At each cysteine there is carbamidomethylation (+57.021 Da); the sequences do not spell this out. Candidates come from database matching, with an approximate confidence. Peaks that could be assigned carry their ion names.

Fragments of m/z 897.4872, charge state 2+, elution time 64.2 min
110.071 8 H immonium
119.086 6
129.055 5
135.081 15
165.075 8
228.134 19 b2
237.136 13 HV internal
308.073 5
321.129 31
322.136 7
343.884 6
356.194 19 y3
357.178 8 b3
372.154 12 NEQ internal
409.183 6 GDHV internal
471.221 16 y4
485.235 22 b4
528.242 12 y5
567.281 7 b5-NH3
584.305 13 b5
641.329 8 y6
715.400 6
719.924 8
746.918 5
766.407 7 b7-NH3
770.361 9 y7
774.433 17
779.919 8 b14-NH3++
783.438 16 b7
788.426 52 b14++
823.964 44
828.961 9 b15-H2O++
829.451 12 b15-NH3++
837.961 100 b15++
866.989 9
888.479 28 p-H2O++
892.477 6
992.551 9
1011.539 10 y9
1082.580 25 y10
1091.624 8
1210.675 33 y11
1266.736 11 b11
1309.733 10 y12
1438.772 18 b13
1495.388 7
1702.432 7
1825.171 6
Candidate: LNEQVKAIKELGDHVT
Confidence: 99%
Modified residues: none
Elemental formula: C78H132N22O26
Share of listed intensity explained: 70%
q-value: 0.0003
Peptide ends: one end was not made by the enzyme

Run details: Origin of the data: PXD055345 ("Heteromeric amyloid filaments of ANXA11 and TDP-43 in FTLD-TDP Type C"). The material is from Homo sapiens. Experimental condition: material: prefrontal cortex, sarkosyl-insoluble filament extract; clinical group: FTLD-TDP type C; extract: sarkosyl-insoluble, chymotrypsin digest; fraction: 5. Protease used: chymotrypsin. Tandem mass spectra were obtained on Q Exactive Plus by means of HCD fragmentation.